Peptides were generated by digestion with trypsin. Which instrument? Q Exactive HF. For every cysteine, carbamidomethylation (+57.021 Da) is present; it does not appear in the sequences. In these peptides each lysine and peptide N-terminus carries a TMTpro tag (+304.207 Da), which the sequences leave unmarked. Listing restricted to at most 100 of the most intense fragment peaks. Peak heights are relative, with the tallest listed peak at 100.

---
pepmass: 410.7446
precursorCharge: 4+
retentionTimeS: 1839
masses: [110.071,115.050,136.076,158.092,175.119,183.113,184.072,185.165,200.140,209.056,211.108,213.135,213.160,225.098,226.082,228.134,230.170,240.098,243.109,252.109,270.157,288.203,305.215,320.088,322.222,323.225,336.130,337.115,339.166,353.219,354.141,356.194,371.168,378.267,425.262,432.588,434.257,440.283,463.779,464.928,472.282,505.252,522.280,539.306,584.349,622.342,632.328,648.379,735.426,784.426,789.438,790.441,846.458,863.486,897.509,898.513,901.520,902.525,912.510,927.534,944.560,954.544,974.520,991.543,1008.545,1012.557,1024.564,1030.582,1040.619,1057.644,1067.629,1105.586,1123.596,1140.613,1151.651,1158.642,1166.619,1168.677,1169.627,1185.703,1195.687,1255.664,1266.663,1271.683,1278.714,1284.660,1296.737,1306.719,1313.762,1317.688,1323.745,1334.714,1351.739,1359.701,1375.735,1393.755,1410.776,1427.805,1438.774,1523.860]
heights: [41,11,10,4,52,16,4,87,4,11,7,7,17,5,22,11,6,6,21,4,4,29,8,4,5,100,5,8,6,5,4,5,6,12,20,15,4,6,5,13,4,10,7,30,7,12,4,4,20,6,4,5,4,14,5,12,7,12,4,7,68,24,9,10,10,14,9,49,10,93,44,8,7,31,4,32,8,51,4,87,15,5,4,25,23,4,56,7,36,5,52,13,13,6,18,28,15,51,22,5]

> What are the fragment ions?
- y1 +R, 175.12
- y2 +I, 288.20
- y3 +H, 425.26
- y3 2+, 213.14
- y4 +N, 539.31
- y4 2+, 270.16
- y9, 1123.60
- y1-NH3, 158.09
- y4-NH3, 522.28
- y5-H2O, 622.34
- y6-H2O, 735.43
- y7-H2O, 863.49
- y8-H2O, 991.54
- y9-H2O, 1105.59
- Imm-H, 110.07
- whole tag, 305.22

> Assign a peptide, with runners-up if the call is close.
VLNQQLTNHIR, very high

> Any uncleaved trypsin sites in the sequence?
None.

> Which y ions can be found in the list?
y1, y2, y3, y4 and y9.